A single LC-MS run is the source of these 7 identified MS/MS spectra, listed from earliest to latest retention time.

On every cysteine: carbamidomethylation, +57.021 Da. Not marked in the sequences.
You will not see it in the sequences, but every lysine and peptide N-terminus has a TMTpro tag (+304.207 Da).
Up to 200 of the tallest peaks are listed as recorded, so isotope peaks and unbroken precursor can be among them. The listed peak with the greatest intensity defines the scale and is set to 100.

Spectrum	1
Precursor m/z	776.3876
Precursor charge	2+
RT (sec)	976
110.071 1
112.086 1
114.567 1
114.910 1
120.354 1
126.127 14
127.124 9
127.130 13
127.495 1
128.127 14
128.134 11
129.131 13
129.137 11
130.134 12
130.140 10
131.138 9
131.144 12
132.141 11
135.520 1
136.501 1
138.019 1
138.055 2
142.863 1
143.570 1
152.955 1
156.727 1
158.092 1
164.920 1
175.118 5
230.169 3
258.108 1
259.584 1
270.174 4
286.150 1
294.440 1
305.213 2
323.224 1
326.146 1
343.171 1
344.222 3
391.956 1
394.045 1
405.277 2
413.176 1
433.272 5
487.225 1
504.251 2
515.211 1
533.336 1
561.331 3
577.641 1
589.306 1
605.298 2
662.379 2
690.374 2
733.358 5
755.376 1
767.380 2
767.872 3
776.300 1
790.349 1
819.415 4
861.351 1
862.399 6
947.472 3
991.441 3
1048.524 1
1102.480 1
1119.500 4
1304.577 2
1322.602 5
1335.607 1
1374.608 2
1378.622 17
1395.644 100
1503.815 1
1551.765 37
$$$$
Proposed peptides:
1) QQEEQTGSGQR | near certain, 99%
Modified residues: only the fixed ones; Cleavages seen: 7 of 10; Taxon: Mus musculus; Order taken from the database: G7-Q10
Peak assignments: y1 (175.12), y5 (504.25), y6 (605.30), y7 (733.36), y8 (862.40), y9 (991.44), y10 (1119.50), b1 (433.27), b2 (561.33), b3 (690.37), b4 (819.42), b5 (947.47), b6 (1048.52), y1-NH3 (158.09), y2-NH3 (286.15), y3-NH3 (343.17), y5-NH3 (487.23), y10-NH3 (1102.48), a1 (405.28), a2 (533.34), a3 (662.38), prec-H2O^2 (767.38), prec-NH3^2 (767.87), prec (1551.77), internal QEEQ (515.21), R-NH3 immonium (112.09), intact tag (305.21), reporter (126.13), reporter (127.12), reporter (127.13), reporter (128.13), reporter (128.13), reporter (129.13), reporter (129.14), reporter (130.13), reporter (130.14), reporter (131.14), reporter (131.14), reporter (132.14)

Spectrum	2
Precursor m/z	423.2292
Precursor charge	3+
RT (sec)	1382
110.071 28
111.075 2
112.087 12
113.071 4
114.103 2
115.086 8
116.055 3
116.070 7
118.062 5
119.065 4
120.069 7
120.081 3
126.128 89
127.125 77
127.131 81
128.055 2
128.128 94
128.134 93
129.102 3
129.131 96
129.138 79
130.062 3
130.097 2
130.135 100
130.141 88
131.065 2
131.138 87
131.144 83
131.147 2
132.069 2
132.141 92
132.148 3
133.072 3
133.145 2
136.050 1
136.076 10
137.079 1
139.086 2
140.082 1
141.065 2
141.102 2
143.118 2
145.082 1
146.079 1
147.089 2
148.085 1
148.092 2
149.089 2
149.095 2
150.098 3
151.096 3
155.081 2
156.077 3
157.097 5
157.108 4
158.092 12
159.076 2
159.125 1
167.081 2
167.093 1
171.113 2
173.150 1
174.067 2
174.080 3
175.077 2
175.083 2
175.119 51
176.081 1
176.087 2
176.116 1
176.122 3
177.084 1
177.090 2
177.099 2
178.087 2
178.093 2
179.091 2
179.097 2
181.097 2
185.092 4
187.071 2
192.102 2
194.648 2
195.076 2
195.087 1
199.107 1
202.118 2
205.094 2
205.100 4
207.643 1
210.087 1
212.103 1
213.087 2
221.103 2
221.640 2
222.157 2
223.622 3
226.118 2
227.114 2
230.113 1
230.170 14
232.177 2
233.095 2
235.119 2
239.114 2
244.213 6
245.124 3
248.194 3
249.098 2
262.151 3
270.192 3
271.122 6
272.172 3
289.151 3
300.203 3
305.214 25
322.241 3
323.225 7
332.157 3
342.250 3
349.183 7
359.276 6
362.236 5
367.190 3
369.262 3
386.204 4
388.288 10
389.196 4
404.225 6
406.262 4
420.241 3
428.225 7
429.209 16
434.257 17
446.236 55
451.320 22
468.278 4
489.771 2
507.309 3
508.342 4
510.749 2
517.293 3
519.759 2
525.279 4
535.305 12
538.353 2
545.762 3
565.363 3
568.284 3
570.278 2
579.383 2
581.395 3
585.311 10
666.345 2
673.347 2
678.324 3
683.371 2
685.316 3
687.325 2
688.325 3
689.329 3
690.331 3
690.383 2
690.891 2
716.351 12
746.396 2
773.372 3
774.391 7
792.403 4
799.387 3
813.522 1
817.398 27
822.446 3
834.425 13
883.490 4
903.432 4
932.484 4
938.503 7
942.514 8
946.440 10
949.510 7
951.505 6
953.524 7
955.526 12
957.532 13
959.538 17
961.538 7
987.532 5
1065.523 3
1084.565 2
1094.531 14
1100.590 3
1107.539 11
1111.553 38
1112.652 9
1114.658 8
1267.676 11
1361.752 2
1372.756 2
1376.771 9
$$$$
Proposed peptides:
1) ETMRPSSR | near certain, 99%
Modified residues: only the fixed ones; Cleavages seen: 7 of 7; Taxon: Mus musculus; Order taken from the database: none
Peak assignments: y1 (175.12), y2 (262.15), y3 (349.18), y4 (446.24), y4^2 (223.62), y6^2 (367.19), y7 (834.43), b1 (434.26), b2 (535.31), b3 (666.35), b4 (822.45), y1-H2O (157.11), y1-NH3 (158.09), y2-NH3 (245.12), y3-NH3 (332.16), y4-H2O (428.23), y4-NH3 (429.21), y5-NH3 (585.31), y6-NH3 (716.35), y7-NH3 (817.40), b2-H2O (517.29), a1 (406.26), a2 (507.31), prec (1267.68), internal TMR (389.20), R-NH3 immonium (112.09), intact tag (305.21), reporter (126.13), reporter (127.13), reporter (127.13), reporter (128.13), reporter (128.13), reporter (129.13), reporter (129.14), reporter (130.14), reporter (130.14), reporter (131.14), reporter (131.14), reporter (131.15), reporter (132.14), reporter (132.15), reporter (133.15)

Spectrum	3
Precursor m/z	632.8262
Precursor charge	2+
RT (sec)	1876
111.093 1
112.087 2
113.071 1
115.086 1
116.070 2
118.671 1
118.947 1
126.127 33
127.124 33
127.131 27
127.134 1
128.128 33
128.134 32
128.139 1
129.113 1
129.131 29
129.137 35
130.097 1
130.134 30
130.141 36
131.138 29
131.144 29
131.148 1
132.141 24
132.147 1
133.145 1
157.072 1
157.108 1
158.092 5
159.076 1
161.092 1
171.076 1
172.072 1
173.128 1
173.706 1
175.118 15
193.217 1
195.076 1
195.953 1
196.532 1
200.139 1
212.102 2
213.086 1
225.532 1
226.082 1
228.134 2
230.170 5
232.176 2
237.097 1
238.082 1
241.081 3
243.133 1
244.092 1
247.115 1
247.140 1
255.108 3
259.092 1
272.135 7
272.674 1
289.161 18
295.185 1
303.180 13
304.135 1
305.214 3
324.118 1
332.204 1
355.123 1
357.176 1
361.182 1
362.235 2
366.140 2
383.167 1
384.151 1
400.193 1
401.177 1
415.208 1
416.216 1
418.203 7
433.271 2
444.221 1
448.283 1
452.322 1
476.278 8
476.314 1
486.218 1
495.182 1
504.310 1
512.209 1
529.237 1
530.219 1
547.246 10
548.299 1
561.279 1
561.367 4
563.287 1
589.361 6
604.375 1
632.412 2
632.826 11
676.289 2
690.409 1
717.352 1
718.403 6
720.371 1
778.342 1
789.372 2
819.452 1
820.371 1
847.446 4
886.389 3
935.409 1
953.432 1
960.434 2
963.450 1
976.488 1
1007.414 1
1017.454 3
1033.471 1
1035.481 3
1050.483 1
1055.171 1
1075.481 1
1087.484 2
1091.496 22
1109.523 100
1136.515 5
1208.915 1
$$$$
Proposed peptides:
1) GNLEEENR | near certain, 99%
Modified residues: only the fixed ones; Cleavages seen: 7 of 7; Order taken from the database: none
Peak assignments: y1 (175.12), y2 (289.16), y3 (418.20), y4 (547.25), y5 (676.29), y6 (789.37), b1 (362.24), b2 (476.28), b3 (589.36), b4 (718.40), b5 (847.45), b6 (976.49), y1-H2O (157.11), y1-NH3 (158.09), y2-NH3 (272.14), y3-H2O (400.19), y3-NH3 (401.18), y4-H2O (529.24), y4-NH3 (530.22), y7-NH3 (886.39), a2 (448.28), a3 (561.37), a4 (690.41), a5 (819.45), prec^2 (632.83), internal NLE (357.18), internal NLEE (486.22), R-NH3 immonium (112.09), R immonium (129.11), intact tag (305.21), reporter (126.13), reporter (127.12), reporter (127.13), reporter (127.13), reporter (128.13), reporter (128.13), reporter (128.14), reporter (129.13), reporter (129.14), reporter (130.13), reporter (130.14), reporter (131.14), reporter (131.14), reporter (131.15), reporter (132.14), reporter (132.15), reporter (133.15)

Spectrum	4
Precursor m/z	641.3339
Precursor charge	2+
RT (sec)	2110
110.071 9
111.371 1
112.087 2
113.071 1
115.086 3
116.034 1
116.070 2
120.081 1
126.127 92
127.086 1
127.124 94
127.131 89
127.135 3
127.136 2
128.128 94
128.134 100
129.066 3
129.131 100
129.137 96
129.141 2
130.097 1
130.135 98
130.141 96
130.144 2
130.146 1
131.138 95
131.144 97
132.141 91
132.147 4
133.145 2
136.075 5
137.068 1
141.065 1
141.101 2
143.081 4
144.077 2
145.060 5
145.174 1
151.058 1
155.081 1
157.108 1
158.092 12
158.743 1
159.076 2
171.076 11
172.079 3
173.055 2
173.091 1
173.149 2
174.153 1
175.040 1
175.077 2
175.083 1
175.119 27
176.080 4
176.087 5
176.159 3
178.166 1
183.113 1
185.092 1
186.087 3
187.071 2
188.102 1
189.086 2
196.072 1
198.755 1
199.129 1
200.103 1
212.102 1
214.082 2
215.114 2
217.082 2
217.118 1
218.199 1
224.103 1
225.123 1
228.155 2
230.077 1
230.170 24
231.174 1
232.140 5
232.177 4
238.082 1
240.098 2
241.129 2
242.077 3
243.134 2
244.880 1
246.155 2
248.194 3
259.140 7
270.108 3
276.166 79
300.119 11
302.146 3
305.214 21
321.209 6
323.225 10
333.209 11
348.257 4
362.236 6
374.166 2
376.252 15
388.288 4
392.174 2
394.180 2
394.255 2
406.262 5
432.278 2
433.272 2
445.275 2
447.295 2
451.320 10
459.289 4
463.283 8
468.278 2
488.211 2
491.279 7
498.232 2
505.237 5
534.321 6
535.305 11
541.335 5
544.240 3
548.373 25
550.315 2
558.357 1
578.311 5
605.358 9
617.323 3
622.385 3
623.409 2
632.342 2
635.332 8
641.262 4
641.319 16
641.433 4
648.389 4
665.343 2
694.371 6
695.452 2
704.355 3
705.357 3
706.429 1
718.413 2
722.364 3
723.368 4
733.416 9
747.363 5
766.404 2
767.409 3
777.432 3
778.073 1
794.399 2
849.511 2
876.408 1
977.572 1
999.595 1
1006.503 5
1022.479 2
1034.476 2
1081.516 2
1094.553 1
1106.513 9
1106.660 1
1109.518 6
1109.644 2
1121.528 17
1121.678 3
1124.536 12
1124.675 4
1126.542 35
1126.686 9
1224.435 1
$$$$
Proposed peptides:
1) TEIENDTR | near certain, 98%
Modified residues: only the fixed ones; Cleavages seen: 6 of 7; Taxon: Mus musculus; Order taken from the database: N5-D6
Peak assignments: y1 (175.12), y2 (276.17), y4 (505.24), y6 (747.36), y7 (876.41), b1 (406.26), b2 (535.31), b3 (648.39), b4 (777.43), b6 (1006.50), y1-H2O (157.11), y1-NH3 (158.09), y2-NH3 (259.14), y3-NH3 (374.17), y4-NH3 (488.21), R-NH3 immonium (112.09), intact tag (305.21), reporter (126.13), reporter (127.12), reporter (127.13), reporter (127.14), reporter (127.14), reporter (128.13), reporter (128.13), reporter (129.13), reporter (129.14), reporter (129.14), reporter (130.14), reporter (130.14), reporter (130.14), reporter (130.15), reporter (131.14), reporter (131.14), reporter (132.14), reporter (132.15), reporter (133.15)

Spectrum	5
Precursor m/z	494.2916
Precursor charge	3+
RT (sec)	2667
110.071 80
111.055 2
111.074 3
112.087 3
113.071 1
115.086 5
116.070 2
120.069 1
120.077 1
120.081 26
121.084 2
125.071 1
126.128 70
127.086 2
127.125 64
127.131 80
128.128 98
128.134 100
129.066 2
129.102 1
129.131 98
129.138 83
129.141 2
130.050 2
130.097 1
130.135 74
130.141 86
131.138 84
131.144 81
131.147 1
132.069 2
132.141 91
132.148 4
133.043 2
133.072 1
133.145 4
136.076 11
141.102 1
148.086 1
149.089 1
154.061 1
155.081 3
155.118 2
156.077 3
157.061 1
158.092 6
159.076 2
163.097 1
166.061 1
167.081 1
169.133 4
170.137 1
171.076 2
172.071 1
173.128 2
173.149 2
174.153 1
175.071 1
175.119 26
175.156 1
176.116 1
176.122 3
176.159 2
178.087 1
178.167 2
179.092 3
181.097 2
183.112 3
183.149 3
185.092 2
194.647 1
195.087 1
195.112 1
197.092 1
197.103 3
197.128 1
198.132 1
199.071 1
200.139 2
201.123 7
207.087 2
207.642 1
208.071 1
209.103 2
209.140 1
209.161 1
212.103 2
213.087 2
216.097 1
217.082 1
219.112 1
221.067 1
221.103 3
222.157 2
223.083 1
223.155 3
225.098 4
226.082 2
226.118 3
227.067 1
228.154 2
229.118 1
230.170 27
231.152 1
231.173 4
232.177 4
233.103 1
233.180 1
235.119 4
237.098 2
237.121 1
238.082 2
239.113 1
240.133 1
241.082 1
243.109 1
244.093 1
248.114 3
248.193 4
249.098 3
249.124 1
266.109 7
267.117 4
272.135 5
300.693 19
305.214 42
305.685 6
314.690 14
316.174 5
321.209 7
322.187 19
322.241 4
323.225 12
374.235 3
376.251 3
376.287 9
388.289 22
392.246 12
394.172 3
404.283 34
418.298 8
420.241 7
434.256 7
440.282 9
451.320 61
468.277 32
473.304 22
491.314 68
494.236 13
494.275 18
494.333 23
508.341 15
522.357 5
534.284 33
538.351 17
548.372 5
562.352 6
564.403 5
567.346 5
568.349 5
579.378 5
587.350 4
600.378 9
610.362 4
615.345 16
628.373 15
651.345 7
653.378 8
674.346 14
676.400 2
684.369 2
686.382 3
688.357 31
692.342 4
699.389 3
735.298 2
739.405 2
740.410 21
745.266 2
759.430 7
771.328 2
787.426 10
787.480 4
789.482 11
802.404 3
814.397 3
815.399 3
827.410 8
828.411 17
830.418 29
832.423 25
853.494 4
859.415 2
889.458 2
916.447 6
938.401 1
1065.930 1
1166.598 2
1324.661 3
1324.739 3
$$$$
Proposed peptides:
1) VSHLSDSK | near certain, 99%
Modified residues: only the fixed ones; Cleavages seen: 7 of 7; Taxon: Mus musculus; Order taken from the database: none
Peak assignments: y1 (451.32), y2 (538.35), y3 (653.38), y4 (740.41), y5 (853.49), b1 (404.28), b2 (491.31), b3 (628.37), b3^2 (314.69), b2-H2O (473.30), b3-H2O (610.36), b3-H2O^2 (305.69), a1 (376.29), a3 (600.38), H immonium (110.07), intact tag (305.21), reporter (126.13), reporter (127.13), reporter (127.13), reporter (128.13), reporter (128.13), reporter (129.13), reporter (129.14), reporter (129.14), reporter (130.14), reporter (130.14), reporter (131.14), reporter (131.14), reporter (131.15), reporter (132.14), reporter (132.15), reporter (133.15), H immonium+i (111.07)

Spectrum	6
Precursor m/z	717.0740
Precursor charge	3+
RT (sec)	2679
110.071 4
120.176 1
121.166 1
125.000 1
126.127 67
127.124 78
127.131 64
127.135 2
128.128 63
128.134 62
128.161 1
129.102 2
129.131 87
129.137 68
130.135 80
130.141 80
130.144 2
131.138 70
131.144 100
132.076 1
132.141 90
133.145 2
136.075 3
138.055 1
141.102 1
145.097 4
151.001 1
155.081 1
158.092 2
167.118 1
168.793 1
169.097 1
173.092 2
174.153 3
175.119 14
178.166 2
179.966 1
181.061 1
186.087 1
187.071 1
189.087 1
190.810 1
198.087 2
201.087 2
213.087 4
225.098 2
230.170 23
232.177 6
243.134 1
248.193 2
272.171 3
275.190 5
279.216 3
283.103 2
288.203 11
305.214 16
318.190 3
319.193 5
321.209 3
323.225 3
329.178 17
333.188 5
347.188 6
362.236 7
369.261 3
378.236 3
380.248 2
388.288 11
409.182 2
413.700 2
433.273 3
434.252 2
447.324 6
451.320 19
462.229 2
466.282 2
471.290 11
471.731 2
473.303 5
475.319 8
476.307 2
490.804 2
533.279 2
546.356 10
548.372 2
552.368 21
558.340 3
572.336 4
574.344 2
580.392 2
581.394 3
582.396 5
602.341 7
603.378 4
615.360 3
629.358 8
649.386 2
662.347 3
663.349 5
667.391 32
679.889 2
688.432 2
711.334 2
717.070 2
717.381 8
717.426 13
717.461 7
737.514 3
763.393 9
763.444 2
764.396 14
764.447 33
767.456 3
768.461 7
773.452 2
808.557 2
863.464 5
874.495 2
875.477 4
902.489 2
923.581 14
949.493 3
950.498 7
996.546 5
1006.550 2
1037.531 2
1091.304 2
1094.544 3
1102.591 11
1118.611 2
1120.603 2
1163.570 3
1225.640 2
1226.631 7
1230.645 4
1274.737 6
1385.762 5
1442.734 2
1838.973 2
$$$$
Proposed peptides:
1) KADGYNQPDTK | near certain, 99%
Modified residues: only the fixed ones; Cleavages seen: 10 of 10; Taxon: Mus musculus; Order taken from the database: none
Peak assignments: y1 (451.32), y2 (552.37), y3 (667.39), y4 (764.45), y6 (1006.55), y8 (1226.63), b1 (737.51), b1^2 (369.26), b2 (808.56), b3 (923.58), b4^2 (490.80), b5^2 (572.34), b6^2 (629.36), b7 (1385.76), y3-H2O (649.39), y5-H2O (874.50), y5-NH3 (875.48), prec^3 (717.07), Y immonium (136.08), intact tag (305.21), reporter (126.13), reporter (127.12), reporter (127.13), reporter (127.14), reporter (128.13), reporter (128.13), reporter (129.13), reporter (129.14), reporter (130.14), reporter (130.14), reporter (130.14), reporter (131.14), reporter (131.14), reporter (132.14), reporter (133.15)

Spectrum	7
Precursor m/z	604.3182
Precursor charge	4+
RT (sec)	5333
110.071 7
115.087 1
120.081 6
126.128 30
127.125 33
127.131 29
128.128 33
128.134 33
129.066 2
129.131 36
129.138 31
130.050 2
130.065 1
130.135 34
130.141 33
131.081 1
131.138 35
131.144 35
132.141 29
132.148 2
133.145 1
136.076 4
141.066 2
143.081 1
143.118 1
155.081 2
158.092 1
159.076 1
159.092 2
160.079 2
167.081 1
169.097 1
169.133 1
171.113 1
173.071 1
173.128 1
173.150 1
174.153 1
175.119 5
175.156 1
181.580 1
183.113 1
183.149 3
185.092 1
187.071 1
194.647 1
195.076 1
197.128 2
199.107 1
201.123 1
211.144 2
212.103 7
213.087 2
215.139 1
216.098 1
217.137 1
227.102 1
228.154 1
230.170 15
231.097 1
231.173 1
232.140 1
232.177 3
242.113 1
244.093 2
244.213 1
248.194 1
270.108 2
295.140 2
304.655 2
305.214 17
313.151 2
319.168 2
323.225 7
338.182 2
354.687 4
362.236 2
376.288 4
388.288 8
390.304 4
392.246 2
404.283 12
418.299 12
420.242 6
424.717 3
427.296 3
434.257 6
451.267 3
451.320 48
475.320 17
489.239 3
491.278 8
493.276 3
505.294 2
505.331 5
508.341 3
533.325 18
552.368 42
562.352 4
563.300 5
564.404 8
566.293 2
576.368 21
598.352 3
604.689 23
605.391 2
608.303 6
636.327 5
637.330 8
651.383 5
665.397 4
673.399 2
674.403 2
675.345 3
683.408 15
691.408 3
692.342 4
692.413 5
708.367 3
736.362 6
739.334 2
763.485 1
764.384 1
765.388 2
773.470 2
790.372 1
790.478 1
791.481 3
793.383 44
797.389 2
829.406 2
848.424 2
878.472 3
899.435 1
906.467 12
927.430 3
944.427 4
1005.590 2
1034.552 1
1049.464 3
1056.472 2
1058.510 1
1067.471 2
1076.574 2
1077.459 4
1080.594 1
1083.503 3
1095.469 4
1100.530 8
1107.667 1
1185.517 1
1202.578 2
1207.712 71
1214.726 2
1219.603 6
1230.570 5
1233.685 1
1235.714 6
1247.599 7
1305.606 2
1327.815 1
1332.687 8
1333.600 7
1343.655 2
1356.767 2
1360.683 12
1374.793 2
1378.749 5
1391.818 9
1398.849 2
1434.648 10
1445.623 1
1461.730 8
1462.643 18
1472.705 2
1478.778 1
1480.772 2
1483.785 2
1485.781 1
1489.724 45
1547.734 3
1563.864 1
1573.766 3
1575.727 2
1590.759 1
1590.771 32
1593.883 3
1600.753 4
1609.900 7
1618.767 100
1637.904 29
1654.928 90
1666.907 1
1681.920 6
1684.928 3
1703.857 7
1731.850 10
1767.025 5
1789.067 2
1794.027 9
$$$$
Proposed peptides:
1) EEEHDRFLEEIMTK | near certain, 99%
Modified residues: only the fixed ones; Cleavages seen: 13 of 13; Taxon: Mus musculus; Order taken from the database: none
Peak assignments: y1 (451.32), y2 (552.37), y3 (683.41), b1 (434.26), b2 (563.30), b3 (692.34), b4 (829.41), b5 (944.43), b6 (1100.53), b7 (1247.60), b8 (1360.68), b9 (1489.72), b10 (1618.77), b11 (1731.85), y3-H2O (665.40), b6-NH3 (1083.50), b7-NH3 (1230.57), b8-NH3 (1343.66), b9-NH3 (1472.71), b9-H2O^2 (736.36), b10-H2O (1600.75), a7 (1219.60), a8 (1332.69), a9 (1461.73), a10 (1590.77), a11 (1703.86), H immonium (110.07), F immonium (120.08), intact tag (305.21), reporter (126.13), reporter (127.13), reporter (127.13), reporter (128.13), reporter (128.13), reporter (129.13), reporter (129.14), reporter (130.14), reporter (130.14), reporter (131.14), reporter (131.14), reporter (132.14), reporter (132.15), reporter (133.15)

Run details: Organism of origin: Mus musculus. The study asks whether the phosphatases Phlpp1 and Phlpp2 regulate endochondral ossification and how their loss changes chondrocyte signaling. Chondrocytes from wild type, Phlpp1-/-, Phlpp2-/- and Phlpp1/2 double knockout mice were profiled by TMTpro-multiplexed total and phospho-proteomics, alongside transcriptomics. The sample: material: chondrocytes; extract: total protein (unenriched); fraction: 07. The sample was digested using trypsin. Instrument: Orbitrap Fusion Lumos.